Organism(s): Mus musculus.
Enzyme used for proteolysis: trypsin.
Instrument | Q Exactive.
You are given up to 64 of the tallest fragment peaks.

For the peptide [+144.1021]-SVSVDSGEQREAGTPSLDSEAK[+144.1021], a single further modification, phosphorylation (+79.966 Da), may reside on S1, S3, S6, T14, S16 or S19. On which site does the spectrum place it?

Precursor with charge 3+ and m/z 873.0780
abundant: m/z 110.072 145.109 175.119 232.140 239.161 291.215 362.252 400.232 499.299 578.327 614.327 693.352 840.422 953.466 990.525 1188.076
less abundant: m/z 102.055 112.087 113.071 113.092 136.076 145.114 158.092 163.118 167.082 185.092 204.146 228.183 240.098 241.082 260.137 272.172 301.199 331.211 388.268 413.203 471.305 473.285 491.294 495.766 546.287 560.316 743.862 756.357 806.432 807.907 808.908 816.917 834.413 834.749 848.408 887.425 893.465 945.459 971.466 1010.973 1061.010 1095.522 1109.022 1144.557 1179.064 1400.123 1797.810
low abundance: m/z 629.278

b1 at 232.140 and b2 at 331.211: consistent with S3, not with S1. The fragment evidence, y17(2+) at 953.466 and y18(2+) at 1010.973, agrees with S3 but not with S6. Placement on S3 fits y14(2+) at 816.917, y17(2+) at 953.466 and y18(2+) at 1010.973; placement on T14 does not. The residue carrying it is S3: [+144.1021]-SVS[+79.9663]VDSGEQREAGTPSLDSEAK[+144.1021].

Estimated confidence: 0.99
Peak assignments:
- 291.215: y1
- 362.252: y2
- 491.294: y3
- 578.327: y4
- 693.352: y5
- 806.432: y6
- 893.465: y7
- 990.525: y8
- 495.766: y8(2+)
- 546.287: y9(2+)
- 816.917: y14(2+)
- 953.466: y17(2+)
- 1010.973: y18(2+)
- 232.140: b1
- 331.211: b2
- 473.285: y3-H2O
- 560.316: y4-H2O
- 807.907: y14-H2O(2+)
- 1144.557: y21-H3PO4(2+)
- 400.232: b3-H3PO4
- 499.299: b4-H3PO4
- 614.327: b5-H3PO4
- 887.425: b8-H3PO4
- 971.466: b18-H3PO4(2+)
- 204.146: a1
- 840.422: prec-H3PO4(3+)
- 167.082: internal PS-H2O
- 185.092: internal PS
- 413.203: internal PSLD
- 629.278: internal PSLDSE
- 102.055: immonium E
- 112.087: immonium R-NH3
- 145.109: cleaved tag